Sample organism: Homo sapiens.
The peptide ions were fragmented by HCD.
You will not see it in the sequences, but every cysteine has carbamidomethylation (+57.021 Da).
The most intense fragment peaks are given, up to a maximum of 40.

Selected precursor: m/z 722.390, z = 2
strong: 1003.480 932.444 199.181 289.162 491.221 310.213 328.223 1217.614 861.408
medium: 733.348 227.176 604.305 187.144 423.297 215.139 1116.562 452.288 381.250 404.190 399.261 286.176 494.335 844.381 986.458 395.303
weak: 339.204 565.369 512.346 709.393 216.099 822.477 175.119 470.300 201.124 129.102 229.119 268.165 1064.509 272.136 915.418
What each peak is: 175.119 y(1); 289.162 y(2); 404.190 y(3); 491.221 y(4); 604.305 y(5); 733.348 y(6); 861.408 y(7); 932.444 y(8); 1003.480 y(9); 1116.562 y(10); 1217.614 y(11); 227.176 b(2); 328.223 b(3); 512.346 b(5); 272.136 y(2)-NH3; 844.381 y(7)-NH3; 915.418 y(8)-NH3; 986.458 y(9)-NH3; 310.213 b(3)-H2O; 423.297 b(4)-H2O; 494.335 b(5)-H2O; 565.369 b(6)-H2O; 822.477 b(8)-H2O; 199.181 a(2); 187.144 internal IT-CO; 201.124 internal LS; 215.139 internal IT; 268.165 internal TIA-H2O; 286.176 internal TIA; 399.261 internal ITIA
Ranking:
1) LITIAAQELSDNR (confidence 90%)
PTMs: none
Calculated mass: 1442.7729 Da
Bond coverage: 11 of 12
Protein: Copine-2 (CPNE2, Q96FN4)
Location: 143-155
Protein's organism: Homo sapiens
Order not shown by the fragments: none